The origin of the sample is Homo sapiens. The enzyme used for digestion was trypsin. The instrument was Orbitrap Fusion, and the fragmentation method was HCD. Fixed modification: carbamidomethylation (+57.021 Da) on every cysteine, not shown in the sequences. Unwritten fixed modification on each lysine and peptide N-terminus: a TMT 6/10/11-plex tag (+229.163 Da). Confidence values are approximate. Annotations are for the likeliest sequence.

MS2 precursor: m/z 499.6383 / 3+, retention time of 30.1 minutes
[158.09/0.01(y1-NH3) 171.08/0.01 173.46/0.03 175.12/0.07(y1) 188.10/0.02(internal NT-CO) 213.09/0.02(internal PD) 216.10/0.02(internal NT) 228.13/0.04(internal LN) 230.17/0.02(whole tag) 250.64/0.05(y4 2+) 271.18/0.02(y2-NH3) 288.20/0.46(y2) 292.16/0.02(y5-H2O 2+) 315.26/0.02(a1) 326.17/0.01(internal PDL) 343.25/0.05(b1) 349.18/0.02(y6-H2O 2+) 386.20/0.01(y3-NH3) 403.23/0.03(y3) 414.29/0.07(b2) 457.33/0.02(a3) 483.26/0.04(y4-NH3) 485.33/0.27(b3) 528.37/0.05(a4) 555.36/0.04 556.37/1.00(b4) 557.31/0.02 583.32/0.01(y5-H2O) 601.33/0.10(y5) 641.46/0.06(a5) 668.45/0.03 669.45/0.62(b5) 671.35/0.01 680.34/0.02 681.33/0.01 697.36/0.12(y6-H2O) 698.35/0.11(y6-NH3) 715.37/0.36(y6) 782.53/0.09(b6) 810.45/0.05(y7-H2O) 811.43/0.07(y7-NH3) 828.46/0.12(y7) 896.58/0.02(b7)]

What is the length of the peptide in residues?
Length: 12 residues.

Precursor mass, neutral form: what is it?
(m/z − 1.00728) × 3 = 1495.893 Da.

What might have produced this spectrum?
IAAAILNTPDLR
Estimated confidence: 99%

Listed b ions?
b1, b2, b3, b4, b5, b6 and b7.